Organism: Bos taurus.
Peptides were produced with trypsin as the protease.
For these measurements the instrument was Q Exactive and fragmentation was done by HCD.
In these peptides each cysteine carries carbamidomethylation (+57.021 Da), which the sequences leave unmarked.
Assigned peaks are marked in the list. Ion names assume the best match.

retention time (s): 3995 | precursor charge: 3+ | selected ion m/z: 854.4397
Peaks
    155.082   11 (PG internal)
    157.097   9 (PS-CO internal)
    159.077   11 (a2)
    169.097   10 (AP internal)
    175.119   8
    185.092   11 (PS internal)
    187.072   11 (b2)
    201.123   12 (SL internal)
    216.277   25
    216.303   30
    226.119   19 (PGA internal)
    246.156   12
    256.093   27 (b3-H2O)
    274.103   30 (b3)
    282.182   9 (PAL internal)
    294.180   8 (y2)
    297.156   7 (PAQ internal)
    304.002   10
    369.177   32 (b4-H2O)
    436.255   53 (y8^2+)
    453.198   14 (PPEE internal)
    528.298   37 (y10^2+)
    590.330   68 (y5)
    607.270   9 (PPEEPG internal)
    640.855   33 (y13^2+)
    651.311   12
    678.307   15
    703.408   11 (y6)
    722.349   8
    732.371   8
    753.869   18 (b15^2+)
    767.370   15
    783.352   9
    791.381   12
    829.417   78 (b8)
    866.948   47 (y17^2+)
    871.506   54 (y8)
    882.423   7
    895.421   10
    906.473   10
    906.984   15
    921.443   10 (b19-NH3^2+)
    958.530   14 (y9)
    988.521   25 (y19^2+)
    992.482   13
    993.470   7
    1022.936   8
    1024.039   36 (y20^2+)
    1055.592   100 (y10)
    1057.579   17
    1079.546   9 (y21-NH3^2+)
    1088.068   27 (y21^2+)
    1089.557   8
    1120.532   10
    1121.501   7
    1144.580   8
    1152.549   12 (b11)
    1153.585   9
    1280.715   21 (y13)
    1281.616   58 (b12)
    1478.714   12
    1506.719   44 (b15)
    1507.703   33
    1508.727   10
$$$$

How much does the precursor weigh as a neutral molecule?
It is 2560.297 Da, since (m/z − 1.00728) × 3 gives that value.

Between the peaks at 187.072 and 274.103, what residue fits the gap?
Gap of 87.031 observed, consistent with residue mass 87.032 for serine (S).

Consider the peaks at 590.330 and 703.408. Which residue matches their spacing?
The residue matching the gap of 113.078 is leucine or isoleucine (L/I), residue mass 113.084.

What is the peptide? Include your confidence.
DASLQASRPPEEPGAPSPALPAQFK [confident, 99%]

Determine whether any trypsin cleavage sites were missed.
There are none.

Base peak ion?
The peak at m/z 1055.592 is assigned to y10, which represents the last 10 residues (PSPALPAQFK), charge 1+.